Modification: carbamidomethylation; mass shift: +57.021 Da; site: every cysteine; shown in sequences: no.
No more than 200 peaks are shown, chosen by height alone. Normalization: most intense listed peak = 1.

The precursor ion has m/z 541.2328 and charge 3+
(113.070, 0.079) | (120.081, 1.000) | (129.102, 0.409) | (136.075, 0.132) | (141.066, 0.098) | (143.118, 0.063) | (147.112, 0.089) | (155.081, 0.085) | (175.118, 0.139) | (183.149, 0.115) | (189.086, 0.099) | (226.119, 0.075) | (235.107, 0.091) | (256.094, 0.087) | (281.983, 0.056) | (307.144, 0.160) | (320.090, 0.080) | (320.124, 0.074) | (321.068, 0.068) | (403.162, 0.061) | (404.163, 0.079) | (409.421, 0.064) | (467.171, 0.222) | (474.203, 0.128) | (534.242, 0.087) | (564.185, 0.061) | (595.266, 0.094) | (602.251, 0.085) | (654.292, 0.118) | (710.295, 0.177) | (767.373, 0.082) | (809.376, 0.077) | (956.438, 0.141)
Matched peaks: {"147.112": "y1 +K", "307.144": "y2 +C", "467.171": "y3 +C", "595.266": "y4 +K", "710.295": "y5 +D", "809.376": "y6 +V", "956.438": "y7 +F", "320.090": "b3 +M[Oxidation]GD", "129.102": "y1-H2O", "534.242": "y8-NH3++", "141.066": "b2-CH4SO", "256.094": "b3-CH4SO", "403.162": "b4-CH4SO", "602.251": "b6-CH4SO", "320.124": "int GDF", "321.068": "int CC", "564.185": "int DKCC", "120.081": "imm. F"}
What it could be:
- M[Oxidation]GDFAQFVDKCCK - 99%
Mods: oxidation on M1; Elemental formula: C68H104N18O22S3; Calculated mass: 1620.6735 Da; Precursor error: +1.9 ppm; Bond coverage: 8 of 12; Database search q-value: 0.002; Observed mass: 1620.677 Da; Order not fixed by the main ion series: M1-D3, F4-Q6

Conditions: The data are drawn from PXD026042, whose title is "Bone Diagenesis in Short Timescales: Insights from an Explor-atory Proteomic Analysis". The sample derives from Rattus rattus. Exploratory bottom-up proteomics of rat limb bones to see how post-mortem conditions affect bone protein decay over short forensic timescales. Whole carcasses and excised fleshed limbs were exposed on a plastic surface, and defleshed bones were buried in soil. Samples were retrieved at intervals over 28 weeks, with 0-week controls. Recorded for this sample: material: limb bone; extract: acid-insoluble guanidine hydrochloride extract. Digested with trypsin. What were the spectra measured on? Q Exactive HF.